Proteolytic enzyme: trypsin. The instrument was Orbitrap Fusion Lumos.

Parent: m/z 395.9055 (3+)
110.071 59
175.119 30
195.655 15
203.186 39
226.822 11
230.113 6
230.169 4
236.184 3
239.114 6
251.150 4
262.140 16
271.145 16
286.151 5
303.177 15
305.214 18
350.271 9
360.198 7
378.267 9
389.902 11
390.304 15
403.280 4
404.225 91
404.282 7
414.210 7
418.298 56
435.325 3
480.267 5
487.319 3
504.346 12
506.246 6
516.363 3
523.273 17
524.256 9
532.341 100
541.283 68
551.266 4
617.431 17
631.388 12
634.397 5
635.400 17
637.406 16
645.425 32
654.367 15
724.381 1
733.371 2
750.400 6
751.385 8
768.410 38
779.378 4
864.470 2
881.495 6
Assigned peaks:
175.119: y1 +R
303.177: y2 +Q
404.225: y3 +T
541.283: y4 +H
271.145: y4(2+)
654.367: y5 +L
768.410: y6 +N
418.298: b1 +[TMTpro]-I
532.341: b2 +N
645.425: b3 +L
286.151: y2-NH3
523.273: y4-H2O
524.256: y4-NH3
262.140: y4-H2O(2+)
750.400: y6-H2O
751.385: y6-NH3
390.304: a1
504.346: a2
617.431: a3
389.902: precursor-H2O(3+)
230.113: internal-TQ
239.114: internal-HT
251.150: internal-LH
110.071: H immonium
305.214: whole tag
Top hit: [TMTpro]-INLHTQR, 99%
Modifications: a TMTpro tag on the N-terminus
Chemical formula: C45[13C]7H89N15[15N]2O14
Monoisotopic mass: 1184.6950 Da
Mass error: -0.3 ppm
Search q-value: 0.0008
Precursor neutral mass: 1184.695 Da
Residues the ladder does not order: none